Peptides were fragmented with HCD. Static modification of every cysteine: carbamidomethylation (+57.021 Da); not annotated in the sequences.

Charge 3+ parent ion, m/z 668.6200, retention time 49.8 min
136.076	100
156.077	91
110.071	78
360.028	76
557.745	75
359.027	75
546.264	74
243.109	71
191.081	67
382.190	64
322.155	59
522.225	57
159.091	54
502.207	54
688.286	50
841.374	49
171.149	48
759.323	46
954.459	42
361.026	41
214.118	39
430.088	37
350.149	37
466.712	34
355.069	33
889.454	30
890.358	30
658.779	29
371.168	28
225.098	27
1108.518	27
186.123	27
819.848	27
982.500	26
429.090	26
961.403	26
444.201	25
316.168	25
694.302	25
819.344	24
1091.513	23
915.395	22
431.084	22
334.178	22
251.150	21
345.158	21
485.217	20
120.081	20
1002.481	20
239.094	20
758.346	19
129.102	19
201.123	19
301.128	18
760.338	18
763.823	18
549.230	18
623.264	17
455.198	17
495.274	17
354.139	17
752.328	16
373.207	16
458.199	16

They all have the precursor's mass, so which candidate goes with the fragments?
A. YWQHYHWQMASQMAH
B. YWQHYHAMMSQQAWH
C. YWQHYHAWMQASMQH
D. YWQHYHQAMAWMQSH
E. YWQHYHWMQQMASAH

D fits best.

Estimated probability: 0.99
Annotated peaks: 110.071: H immonium; 136.076: Y immonium; 156.077: y1+; 159.091: W immonium; 225.098: y2-H2O+; 243.109: y2+; 301.128: internal HY; 322.155: a2+; 350.149: b2+; 354.139: y3-NH3+; 371.168: y3+; 458.199: b6++; 502.207: y4+; 522.225: b7++; 549.230: b8-NH3++; 557.745: b8++; 623.264: b9++; 658.779: b10++; 688.286: y5+; 759.323: y6+; 763.823: y12++; 819.344: y13-NH3++; 819.848: y13-NH3++ 13C; 890.358: y7+; 915.395: b6+; 961.403: y8+